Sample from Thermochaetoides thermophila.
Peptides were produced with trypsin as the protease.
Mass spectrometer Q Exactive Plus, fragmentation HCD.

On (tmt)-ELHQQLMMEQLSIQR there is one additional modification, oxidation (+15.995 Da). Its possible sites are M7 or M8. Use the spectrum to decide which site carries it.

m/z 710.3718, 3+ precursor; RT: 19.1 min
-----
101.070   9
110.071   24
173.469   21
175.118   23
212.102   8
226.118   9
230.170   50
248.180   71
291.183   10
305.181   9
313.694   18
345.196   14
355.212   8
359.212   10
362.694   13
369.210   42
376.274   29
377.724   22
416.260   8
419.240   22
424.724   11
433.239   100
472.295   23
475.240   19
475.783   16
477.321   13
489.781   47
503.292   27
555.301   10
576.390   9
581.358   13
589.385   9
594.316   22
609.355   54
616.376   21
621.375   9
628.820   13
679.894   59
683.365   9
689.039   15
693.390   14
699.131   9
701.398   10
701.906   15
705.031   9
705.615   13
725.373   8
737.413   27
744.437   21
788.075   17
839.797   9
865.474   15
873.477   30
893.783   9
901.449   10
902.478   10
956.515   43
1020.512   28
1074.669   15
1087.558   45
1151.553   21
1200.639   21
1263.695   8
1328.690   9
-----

Localized to M8: (tmt)-ELHQQLMM(ox)EQLSIQR. The modification must be on M8, not on M7, to fit b7++ at 555.301 and y8 at 1020.512.

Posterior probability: 99%
Peaks accounted for:
y1 +R	175.118
y3 +IQ	416.260
y4 +S	503.292
y5 +L	616.376
y6 +Q	744.437
y7 +E	873.477
y8 +M(ox)	1020.512
y9 +M	1151.553
b1 +(tmt)-E	359.212
b2 +L	472.295
b3 +H	609.355
b3++	305.181
b4 +Q	737.413
b4++	369.210
b5 +Q	865.474
b5++	433.239
b6++ +L	489.781
b7++ +M	555.301
b8++ +M(ox)	628.820
y8-CH4SO	956.515
y9-CH4SO	1087.558
y10-CH4SO	1200.639
y11-CH4SO	1328.690
b5-NH3++	424.724
a3	581.358
p-CH4SO+++	689.039
imm(Q)	101.070
imm(H)	110.071
whole tag	230.170